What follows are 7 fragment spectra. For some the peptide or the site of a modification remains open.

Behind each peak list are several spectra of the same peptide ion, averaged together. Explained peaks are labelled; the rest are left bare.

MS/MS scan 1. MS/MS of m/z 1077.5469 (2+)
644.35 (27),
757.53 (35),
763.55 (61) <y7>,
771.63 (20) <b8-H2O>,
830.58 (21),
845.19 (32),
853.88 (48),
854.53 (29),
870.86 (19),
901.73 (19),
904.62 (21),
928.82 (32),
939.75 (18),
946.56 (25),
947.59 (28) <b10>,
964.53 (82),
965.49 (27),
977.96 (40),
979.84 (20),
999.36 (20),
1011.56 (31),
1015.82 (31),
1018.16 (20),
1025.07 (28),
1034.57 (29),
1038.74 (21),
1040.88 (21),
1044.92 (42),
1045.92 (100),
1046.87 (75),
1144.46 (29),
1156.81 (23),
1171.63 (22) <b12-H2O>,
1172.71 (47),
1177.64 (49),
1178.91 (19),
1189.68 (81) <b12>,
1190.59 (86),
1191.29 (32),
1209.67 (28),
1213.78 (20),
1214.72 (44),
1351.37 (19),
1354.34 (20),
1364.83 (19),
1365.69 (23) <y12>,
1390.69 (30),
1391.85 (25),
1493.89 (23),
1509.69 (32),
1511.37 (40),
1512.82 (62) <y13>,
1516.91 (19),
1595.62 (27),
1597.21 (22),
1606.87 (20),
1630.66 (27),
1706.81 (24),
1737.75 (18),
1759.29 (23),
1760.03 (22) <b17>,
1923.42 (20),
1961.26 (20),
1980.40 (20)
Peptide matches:
1. VIATSAVFGTEIW(ox)PAAEYGR: 90%
Mods: oxidation on W13 | Explained intensity: 15% | Protein match: Protein MET1, chloroplastic (MET1, Q94BS2) | Organism: Arabidopsis thaliana

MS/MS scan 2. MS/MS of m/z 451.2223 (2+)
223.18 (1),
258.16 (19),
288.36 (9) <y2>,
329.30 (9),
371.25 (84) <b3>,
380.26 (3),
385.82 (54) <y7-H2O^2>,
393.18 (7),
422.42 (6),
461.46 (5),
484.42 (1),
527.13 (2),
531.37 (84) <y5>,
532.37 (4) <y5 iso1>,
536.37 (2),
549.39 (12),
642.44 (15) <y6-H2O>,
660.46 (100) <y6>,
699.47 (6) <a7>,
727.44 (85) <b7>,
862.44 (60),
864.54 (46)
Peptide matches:
1. (ac)-AQEADGIR: 98%
Mods: acetylation on the N-terminus | Explained intensity: 72% | Protein match: Uricase (At2g26230, O04420) | Organism: Arabidopsis thaliana

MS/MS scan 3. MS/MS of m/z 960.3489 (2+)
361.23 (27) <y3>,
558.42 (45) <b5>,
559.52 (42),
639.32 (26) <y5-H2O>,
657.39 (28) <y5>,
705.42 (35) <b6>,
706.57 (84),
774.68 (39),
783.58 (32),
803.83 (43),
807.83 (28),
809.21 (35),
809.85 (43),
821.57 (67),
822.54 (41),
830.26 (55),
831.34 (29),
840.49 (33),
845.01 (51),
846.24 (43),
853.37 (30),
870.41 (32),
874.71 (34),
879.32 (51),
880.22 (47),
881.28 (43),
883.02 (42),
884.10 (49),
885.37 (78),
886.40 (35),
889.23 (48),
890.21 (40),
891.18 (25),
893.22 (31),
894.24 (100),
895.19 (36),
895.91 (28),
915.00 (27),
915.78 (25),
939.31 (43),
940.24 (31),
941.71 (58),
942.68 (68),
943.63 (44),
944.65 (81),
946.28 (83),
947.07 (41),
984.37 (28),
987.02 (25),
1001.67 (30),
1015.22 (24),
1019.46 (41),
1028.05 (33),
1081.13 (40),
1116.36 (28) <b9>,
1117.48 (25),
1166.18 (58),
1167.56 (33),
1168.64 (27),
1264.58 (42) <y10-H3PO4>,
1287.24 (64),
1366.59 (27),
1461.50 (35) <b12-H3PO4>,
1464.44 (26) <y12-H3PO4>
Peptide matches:
1. (me2)-EVTAEM(ox)S(ph)EDFS(ph)EGEK(me2): 98%
Mods: dimethylation on the N-terminus, oxidation on M6, phosphorylation on S7, phosphorylation on S11 and dimethylation on K15 | Explained intensity: 11% | Protein match: Probable sucrose-phosphate synthase 2 (SPS2, Q9FY54) | Organism: Arabidopsis thaliana

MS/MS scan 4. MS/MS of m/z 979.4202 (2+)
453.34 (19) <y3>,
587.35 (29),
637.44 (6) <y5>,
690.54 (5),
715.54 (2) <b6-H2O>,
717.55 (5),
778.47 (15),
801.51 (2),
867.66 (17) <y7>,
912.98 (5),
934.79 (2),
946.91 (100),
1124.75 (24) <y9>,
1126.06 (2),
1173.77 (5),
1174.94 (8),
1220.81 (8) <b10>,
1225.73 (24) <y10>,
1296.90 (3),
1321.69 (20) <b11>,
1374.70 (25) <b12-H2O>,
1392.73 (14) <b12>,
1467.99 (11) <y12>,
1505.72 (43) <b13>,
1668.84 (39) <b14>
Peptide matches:
1. (ac)-M(ox)DGEELTEQETALYDR: 99%
Mods: acetylation on the N-terminus and oxidation on M1 | Explained intensity: 58% | Protein match: SUMO-activating enzyme subunit 1A (SAE1A, Q8VY78) | Organism: Arabidopsis thaliana

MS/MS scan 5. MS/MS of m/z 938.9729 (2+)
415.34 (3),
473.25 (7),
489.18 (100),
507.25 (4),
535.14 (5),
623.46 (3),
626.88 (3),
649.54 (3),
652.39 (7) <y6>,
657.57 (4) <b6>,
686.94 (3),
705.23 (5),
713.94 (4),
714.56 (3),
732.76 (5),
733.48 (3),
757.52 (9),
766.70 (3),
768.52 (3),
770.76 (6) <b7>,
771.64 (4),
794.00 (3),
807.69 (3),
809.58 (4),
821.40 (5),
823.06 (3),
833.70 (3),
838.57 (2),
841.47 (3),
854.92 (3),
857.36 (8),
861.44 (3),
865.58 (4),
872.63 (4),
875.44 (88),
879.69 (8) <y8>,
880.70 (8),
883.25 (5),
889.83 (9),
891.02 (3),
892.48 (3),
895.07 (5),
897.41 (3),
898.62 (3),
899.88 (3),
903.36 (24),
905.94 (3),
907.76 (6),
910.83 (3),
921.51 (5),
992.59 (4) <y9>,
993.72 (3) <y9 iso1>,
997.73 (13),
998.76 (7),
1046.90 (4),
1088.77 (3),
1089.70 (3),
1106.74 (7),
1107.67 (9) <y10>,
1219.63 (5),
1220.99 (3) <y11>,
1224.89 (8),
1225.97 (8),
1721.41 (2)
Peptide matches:
1. (ac)-SLVSDLIN(deam)LNLSDSTDK: 70%
2. (ac)-SLVSDLINLN(deam)LSDSTDK: 15%
Protein match: Glutamine synthetase cytosolic isozyme 1-1 (GLN1-1, Q56WN1) | Organism: Arabidopsis thaliana

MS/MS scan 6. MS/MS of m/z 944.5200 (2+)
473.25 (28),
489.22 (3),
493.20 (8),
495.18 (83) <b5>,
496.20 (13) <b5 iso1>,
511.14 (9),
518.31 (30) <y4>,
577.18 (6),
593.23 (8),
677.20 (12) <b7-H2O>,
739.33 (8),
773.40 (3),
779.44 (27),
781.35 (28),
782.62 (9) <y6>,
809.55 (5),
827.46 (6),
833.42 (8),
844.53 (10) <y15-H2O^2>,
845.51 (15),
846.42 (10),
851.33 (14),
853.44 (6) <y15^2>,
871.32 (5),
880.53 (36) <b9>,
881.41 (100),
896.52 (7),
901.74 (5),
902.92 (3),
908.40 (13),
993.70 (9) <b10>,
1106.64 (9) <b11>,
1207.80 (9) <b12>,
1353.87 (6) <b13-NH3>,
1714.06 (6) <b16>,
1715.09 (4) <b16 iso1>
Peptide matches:
1. E(pyro)AVNVSLANLLTYPFVR: 99%
Mods: cyclisation to pyroglutamate on E1 | Explained intensity: 43%

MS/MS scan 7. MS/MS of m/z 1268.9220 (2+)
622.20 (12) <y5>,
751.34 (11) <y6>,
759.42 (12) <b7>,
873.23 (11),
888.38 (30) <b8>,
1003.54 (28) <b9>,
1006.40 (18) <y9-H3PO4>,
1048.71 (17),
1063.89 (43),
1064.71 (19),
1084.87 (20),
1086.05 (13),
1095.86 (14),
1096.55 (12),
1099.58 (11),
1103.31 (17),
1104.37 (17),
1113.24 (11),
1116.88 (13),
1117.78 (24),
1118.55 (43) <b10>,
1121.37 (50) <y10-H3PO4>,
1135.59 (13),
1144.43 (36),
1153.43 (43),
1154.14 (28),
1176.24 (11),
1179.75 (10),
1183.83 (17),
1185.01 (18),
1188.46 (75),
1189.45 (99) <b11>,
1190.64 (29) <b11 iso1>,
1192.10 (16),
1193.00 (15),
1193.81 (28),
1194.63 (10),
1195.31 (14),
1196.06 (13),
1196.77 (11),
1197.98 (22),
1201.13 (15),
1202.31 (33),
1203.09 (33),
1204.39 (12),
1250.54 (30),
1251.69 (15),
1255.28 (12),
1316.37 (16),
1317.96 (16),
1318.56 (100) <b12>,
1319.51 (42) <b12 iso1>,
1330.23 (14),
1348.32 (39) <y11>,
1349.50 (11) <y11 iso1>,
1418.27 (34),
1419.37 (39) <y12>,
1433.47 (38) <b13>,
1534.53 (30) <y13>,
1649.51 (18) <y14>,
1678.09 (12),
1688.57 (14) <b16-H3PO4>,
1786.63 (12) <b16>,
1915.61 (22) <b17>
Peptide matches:
1. (me2)-SVSEVNDEDDAEDGS(ph)EEEEDDD: 90%
Mods: dimethylation on the N-terminus and phosphorylation on S15 | Explained intensity: 45%

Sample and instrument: The sample was taken from Arabidopsis thaliana. Method used for fragmentation: CID. Fragment tolerance: 0.5 m/z.